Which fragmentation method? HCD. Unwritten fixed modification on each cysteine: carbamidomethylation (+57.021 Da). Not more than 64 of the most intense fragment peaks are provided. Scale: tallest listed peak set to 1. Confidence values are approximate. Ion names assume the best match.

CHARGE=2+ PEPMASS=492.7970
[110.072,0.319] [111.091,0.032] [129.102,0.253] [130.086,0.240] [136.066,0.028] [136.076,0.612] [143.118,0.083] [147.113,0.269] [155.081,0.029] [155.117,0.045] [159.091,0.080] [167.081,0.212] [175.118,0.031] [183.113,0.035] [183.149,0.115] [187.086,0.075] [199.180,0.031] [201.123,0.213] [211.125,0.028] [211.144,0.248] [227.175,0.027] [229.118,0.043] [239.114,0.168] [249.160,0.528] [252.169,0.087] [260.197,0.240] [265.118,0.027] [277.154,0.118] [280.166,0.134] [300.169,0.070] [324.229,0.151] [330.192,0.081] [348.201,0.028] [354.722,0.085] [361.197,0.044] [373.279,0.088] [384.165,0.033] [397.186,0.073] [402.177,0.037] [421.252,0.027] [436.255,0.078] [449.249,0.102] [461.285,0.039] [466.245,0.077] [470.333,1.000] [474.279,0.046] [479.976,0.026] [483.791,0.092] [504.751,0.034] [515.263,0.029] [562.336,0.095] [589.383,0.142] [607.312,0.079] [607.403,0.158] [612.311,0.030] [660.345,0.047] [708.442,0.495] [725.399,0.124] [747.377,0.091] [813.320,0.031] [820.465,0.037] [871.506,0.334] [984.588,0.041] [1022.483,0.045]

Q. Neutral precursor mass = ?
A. In daltons, 983.579, from (m/z − 1.00728) × 2.

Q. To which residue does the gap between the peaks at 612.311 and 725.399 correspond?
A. The gap comes to 113.088. The residue that fits is leucine or isoleucine (L/I), residue mass 113.084.

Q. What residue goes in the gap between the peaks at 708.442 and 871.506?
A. Observed difference: 163.064. Matching residue: tyrosine (Y). Residue mass: 163.063.

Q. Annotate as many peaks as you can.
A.
110.072 immonium H
129.102 y1-H2O
130.086 y1-NH3
136.076 immonium Y
147.113 y1
183.149 int(PL-CO)
199.180 int(LI-CO)
211.144 int(PL)
227.175 int(LI)
239.114 int(TH)
249.160 a2
260.197 y2
265.118 int(YT)
277.154 b2
324.229 int(PLI)
348.201 int(HPL)
354.722 y6^2
373.279 y3
384.165 int(YTH-H2O)
402.177 int(YTH)
436.255 y7^2
449.249 int(THPL)
461.285 int(HPLI)
470.333 y4
483.791 p-H2O^2
515.263 b4
607.403 y5
612.311 b5
708.442 y6
725.399 b6
820.465 b7-H2O
871.506 y7
984.588 p

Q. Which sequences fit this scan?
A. LYTHPLIK
Confidence: secure, 99%